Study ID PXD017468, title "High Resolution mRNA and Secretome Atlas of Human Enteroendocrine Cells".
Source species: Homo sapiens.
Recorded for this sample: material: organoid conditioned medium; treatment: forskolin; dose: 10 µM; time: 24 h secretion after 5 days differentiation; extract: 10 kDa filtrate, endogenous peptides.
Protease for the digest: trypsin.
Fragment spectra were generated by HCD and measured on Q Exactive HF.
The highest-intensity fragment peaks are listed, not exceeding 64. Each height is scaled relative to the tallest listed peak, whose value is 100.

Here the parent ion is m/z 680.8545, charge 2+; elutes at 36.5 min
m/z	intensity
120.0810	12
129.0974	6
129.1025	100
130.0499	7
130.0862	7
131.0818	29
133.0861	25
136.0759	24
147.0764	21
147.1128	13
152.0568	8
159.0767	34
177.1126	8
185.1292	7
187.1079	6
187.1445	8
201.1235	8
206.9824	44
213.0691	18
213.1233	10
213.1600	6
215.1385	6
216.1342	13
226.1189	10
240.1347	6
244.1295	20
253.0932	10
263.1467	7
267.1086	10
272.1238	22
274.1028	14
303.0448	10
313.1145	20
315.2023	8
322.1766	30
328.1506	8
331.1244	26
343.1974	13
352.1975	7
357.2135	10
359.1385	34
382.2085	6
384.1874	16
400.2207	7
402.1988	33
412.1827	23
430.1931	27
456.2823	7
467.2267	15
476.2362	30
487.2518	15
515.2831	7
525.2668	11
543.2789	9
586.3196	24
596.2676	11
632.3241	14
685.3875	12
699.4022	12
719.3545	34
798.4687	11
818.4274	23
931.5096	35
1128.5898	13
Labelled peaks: 131.08 (a2), 159.08 (b2), 226.12 (VSG-H2O internal), 244.13 (VSG internal), 272.12 (DGV internal), 274.10 (b3), 313.11 (b4-H2O), 331.12 (b4), 343.20 (VKD internal), 357.21 (IVSG internal), 400.22 (GVKD internal), 402.20 (a5), 412.18 (b5-H2O), 430.19 (b5), 476.24 (y4), 515.28 (a6), 525.27 (b6-H2O), 543.28 (b6), 632.32 (y6), 719.35 (y7), 818.43 (y8), 931.51 (y9), 1128.59 (b12)
Likeliest peptide: SADGVIVSGVKDVD
Conf.: 0.99
Error: +4.6 ppm
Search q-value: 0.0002
Protein match: Sorting nexin-6 (SNX6, Q9UNH7)
Position in protein: 194-207
Precursor neutral mass: 1359.694 Da
Specificity: one end was not made by the enzyme
Order taken from the database: S1-A2, G9-V10, K11-D12, V13-D14